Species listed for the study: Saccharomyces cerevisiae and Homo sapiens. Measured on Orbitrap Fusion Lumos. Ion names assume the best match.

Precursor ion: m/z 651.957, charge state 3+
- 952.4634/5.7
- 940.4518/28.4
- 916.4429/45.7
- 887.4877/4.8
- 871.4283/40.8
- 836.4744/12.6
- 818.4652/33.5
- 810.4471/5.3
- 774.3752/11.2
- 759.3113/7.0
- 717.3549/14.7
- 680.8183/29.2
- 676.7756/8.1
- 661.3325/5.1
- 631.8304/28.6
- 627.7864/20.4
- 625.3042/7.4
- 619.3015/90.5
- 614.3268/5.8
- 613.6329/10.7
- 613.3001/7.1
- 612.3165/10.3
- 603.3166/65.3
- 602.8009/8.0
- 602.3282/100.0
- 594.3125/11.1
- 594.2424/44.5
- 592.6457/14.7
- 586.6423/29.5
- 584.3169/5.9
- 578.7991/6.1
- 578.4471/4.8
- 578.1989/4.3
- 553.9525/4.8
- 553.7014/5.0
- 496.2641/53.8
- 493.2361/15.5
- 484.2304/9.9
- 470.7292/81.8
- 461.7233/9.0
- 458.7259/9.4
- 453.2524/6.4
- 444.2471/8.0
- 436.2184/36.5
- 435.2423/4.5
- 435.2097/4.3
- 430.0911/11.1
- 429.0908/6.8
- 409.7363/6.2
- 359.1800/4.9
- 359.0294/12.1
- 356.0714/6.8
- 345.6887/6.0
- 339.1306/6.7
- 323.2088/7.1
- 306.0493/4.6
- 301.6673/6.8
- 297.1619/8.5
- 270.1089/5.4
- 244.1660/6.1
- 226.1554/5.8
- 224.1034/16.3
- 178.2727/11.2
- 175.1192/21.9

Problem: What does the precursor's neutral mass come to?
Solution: By the relation M = (m/z − 1.00728) × 3, M is 1952.849 Da.

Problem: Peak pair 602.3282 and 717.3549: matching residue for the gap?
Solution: Delta = 115.0267; match: aspartate (D) (residue mass 115.0269).

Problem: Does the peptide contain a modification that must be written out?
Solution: Yes, the peptide is modified: phosphorylation on T5 and phosphorylation on S9.

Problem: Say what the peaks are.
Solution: y1 = 175.1192; int(PK) = 226.1554; int(PGD) = 270.1089; b6-H3PO4++ = 297.1619; y5++ = 301.6673; int(PPK) = 323.2088; b7-H3PO4++ = 345.6887; y6++ = 359.1800; b8-H3PO4++ = 409.7363; y8++ = 436.2184; b8++ = 458.7259; y9-H3PO4++ = 470.7292; b9-H3PO4++ = 493.2361; b5-H3PO4 = 496.2641; y5-H2O = 584.3169; b5 = 594.2424; y5 = 602.3282; precursor-H3PO4+++ = 619.3015; b12-H3PO4++ = 627.7864; y12-H3PO4++ = 631.8304; b12++ = 676.7756; y12++ = 680.8183; y6 = 717.3549; y7 = 774.3752; b8-H3PO4 = 818.4652; y8 = 871.4283; b8 = 916.4429; y9-H3PO4 = 940.4518

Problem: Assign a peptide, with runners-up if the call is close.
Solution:
1) AANRT(ph)PPKS(ph)PGDPSKDR [confident, 99%]

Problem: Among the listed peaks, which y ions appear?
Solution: y1, y5, y6, y7, y8 and y12.

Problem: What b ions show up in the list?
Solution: b5, b8 and b12.